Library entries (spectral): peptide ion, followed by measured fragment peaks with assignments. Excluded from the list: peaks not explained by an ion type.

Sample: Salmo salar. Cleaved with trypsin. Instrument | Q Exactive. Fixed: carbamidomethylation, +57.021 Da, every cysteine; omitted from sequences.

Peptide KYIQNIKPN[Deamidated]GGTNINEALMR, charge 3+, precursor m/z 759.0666
175.119:36.1 = y1
274.156:7.5 = b2-H2O
275.137:8.6 = b2-NH3
292.166:9.9 = b2
306.159:7.3 = y2
356.192:34.0 = internal IQN
387.239:10.0 = b3-H2O
469.277:9.4 = internal IQNI
490.280:26.3 = y4
516.281:7.1 = b4-NH3
519.255:9.5 = internal YIQN
550.809:13.8 = b9++
619.322:13.0 = y5
630.323:19.3 = b5-NH3
694.333:66.2 = y13++
733.361:53.5 = y6
743.414:18.7 = b6-NH3
960.495:14.7 = y8
1175.583:100.0 = y11
1290.608:35.3 = y12
1369.656:12.5 = y13-H2O
1370.645:16.6 = y13-NH3
1387.663:80.9 = y13
Match confidence: 0.99